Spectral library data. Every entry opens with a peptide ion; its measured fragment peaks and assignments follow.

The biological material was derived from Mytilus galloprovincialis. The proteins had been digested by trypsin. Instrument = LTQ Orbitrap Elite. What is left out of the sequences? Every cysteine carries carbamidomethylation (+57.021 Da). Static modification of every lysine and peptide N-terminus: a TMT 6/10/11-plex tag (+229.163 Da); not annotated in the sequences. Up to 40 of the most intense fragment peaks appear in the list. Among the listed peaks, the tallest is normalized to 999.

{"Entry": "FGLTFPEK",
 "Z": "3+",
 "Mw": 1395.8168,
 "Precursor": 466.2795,
 "mzs": [100.287, 111.272, 118.881, 120.081, 135.540, 196.452, 206.165, 230.170, 251.247, 253.242, 259.275, 348.854, 376.277, 434.262, 505.318, 519.349, 547.345, 580.143, 593.557, 599.150, 602.372, 604.365, 618.179, 630.381, 648.393, 707.345, 795.830, 845.654, 888.343, 917.394, 936.228, 1084.030, 1107.637, 1128.523, 1148.938, 1262.344, 1300.310, 1371.802, 1401.159, 1409.924],
 "intensities": [169, 179, 167, 999, 181, 178, 192, 179, 640, 300, 282, 203, 430, 370, 459, 221, 464, 198, 219, 184, 816, 322, 213, 527, 565, 228, 259, 209, 330, 227, 268, 247, 250, 224, 252, 245, 250, 286, 270, 329],
 "ann": ["", "", "", "imm(F)", "", "", "", "whole tag", "", "", "", "", "y(1)", "b(2)", "y(2)", "a(3)", "b(3)", "", "", "", "y(3)", "", "", "b(4)-H2O", "b(4)", "", "", "", "", "", "", "", "", "", "", "", "", "", "", ""]}
Certainty: very high, 99%